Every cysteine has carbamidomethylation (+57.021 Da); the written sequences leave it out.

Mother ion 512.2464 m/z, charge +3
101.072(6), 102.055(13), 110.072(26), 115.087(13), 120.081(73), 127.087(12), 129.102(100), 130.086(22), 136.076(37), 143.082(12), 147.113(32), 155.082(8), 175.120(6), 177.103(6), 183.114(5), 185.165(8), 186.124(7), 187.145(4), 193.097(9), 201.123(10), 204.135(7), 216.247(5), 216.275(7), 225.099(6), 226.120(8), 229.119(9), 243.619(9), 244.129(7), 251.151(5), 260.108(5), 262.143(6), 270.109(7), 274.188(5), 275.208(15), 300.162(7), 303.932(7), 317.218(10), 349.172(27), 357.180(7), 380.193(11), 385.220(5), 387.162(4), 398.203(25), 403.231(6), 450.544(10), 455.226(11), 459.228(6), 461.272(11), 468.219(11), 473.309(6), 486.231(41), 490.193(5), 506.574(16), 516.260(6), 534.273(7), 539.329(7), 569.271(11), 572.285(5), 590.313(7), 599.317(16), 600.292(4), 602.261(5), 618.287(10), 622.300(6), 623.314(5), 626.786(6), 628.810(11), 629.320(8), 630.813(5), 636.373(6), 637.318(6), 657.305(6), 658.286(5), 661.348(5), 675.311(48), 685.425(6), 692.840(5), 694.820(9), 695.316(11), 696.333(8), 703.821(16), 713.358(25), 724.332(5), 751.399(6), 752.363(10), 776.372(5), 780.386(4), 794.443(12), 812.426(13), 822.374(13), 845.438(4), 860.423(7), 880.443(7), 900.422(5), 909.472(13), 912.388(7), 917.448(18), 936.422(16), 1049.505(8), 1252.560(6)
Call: KGPN[Deamidated]GYGFNLHSDK
Certainty: near certain
Competing matches: none found
Elemental formula: C68H99N19O22 | Calculated mass: 1533.7212 Da | Cleavages seen: 13 of 13 | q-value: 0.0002 | Taxon: Mus musculus | Precursor neutral mass: 1533.717 Da
Matched peaks: 147.113 is y1 +K | 262.143 is y2 +D | 349.172 is y3 +S | 486.231 is y4 +H | 243.619 is y4++ | 599.317 is y5 +L | 300.162 is y5++ | 713.358 is y6 +N | 357.180 is y6++ | 860.423 is y7 +F | 917.448 is y8 +G | 459.228 is y8++ | 569.271 is y10++ +GY | 1252.560 is y11 +N[Deamidated] | 626.786 is y11++ | 450.544 is y12+++ +P | 703.821 is y13++ +G | 186.124 is b2 +KG | 398.203 is b4 +PN[Deamidated] | 455.226 is b5 +G | 618.287 is b6 +Y | 675.311 is b7 +G | 822.374 is b8 +F | 936.422 is b9 +N | 1049.505 is b10 +L | 694.820 is b13++ +HSD | 129.102 is y1-H2O | 130.086 is y1-NH3 | 244.129 is y2-H2O | 468.219 is y4-H2O | 696.333 is y6-NH3 | 900.422 is y8-NH3 | 380.193 is b4-H2O | 657.305 is b7-H2O | 658.286 is b7-NH3 | 506.574 is parent-NH3+++ | 127.087 is GP-CO internal | 155.082 is GP internal | 225.099 is HS internal | 251.151 is LH internal | 270.109 is GPN[Deamidated] internal | 490.193 is PN[Deamidated]GYG internal | 110.072 is immonium H | 120.081 is immonium F | 136.076 is immonium Y | 695.316 is b13++ M+1

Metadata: In terms of species, the sample is from Mus musculus. Sample conditions: genotype: wild type; health: healthy. The protease used was trypsin. The spectra come from Q Exactive HF-X, and fragmentation was by HCD.